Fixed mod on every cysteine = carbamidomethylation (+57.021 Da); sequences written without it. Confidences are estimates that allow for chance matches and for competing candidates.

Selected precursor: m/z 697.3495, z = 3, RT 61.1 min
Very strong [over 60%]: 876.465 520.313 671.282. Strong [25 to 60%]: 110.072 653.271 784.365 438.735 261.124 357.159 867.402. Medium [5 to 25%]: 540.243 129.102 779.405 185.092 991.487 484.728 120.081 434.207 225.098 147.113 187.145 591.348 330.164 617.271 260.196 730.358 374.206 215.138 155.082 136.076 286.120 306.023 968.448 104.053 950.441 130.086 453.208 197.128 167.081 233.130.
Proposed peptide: HSVESMITTLDPGMAPYIK
Probability: 99%
Formula: C92H148N22O29S2
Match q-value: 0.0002
From protein: Protein PRRC1 (PRRC1, Q96M27)
Location: 235-253
Protein's organism: Homo sapiens
Observed mass: 2089.027 Da
Residues whose order the peaks leave open: H1-S2, V3-E4, T8-L10, G13-M14, P16-Y17
Peaks accounted for:
| m/z | ion |
|---|---|
| 104.053 | immonium M |
| 110.072 | immonium H |
| 129.102 | y1-H2O |
| 130.086 | y1-NH3 |
| 136.076 | immonium Y |
| 147.113 | y1 |
| 155.082 | int(PG) |
| 187.145 | int(IT-CO) |
| 197.128 | int(IT-H2O) |
| 215.138 | int(IT) |
| 225.098 | b2 |
| 233.130 | int(PY-CO) |
| 260.196 | y2 |
| 261.124 | int(PY) |
| 286.120 | int(PGM) |
| 330.164 | int(TLD) |
| 357.159 | int(PGMA) |
| 374.206 | int(PYI) |
| 434.207 | b8-H2O 2+ |
| 438.735 | y8 2+ |
| 453.208 | b4 |
| 484.728 | b9-H2O 2+ |
| 520.313 | y4 |
| 540.243 | b5 |
| 591.348 | y5 |
| 617.271 | int(PGMAPY) |
| 653.271 | b6-H2O |
| 671.282 | b6 |
| 779.405 | y7 |
| 784.365 | b7 |
| 867.402 | b8-H2O |
| 876.465 | y8 |
| 968.448 | b9-H2O |
| 991.487 | y9 |

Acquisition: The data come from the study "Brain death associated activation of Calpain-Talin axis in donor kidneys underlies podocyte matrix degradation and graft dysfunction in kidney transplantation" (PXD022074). Sample from Homo sapiens. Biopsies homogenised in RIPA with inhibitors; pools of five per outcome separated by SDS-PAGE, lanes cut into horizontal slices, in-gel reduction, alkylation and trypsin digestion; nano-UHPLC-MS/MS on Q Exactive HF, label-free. Experimental condition: run type: fraction series; material: kidney cortex biopsy, pooled; fraction: gel slice 13. Protease for the digest: trypsin. Run on Q Exactive HF.